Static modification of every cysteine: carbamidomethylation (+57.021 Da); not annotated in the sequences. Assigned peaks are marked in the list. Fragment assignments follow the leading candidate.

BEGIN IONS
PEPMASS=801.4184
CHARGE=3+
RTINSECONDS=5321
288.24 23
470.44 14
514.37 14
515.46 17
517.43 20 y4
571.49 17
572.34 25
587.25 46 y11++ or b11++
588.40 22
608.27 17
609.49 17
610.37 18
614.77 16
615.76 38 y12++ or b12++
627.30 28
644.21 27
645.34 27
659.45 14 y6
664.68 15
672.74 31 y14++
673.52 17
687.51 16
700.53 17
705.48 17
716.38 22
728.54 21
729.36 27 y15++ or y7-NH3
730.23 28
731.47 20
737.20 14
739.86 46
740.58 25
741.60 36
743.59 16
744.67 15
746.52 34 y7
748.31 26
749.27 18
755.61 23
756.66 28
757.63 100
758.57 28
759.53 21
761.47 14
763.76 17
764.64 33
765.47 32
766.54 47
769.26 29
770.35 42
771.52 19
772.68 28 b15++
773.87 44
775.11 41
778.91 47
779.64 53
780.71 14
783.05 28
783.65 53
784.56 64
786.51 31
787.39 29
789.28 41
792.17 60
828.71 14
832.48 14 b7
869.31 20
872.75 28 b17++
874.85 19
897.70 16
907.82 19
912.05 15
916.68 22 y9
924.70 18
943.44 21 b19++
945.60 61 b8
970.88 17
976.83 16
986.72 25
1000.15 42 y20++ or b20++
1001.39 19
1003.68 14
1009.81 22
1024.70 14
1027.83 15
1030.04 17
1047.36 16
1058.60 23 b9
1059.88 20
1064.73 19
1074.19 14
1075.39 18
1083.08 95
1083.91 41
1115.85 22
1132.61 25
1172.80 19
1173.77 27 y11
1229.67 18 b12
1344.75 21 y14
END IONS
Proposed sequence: M[+15.9949]QKVESIIIGGGPCGLSAAIEQK (high, 99%)
Mods: oxidation on M1 | Share of listed intensity explained: 19% | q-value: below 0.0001

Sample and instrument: Organism: Staphylococcus aureus subsp. aureus str. Newman. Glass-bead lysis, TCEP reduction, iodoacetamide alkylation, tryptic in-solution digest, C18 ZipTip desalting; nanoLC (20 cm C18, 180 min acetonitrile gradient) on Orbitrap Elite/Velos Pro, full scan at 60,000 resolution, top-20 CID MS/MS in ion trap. Experimental condition: strain: Newman; material: cells; medium: chemically defined medium without methionine; treatment: methionine addition after methionine deprivation; dose: 10 mM methionine; time: 60 min after methionine addition; method: Orbitrap Elite, label-free. The enzyme used for digestion was trypsin. Spectra were acquired by CID fragmentation. Fragment tolerance: 0.5 m/z.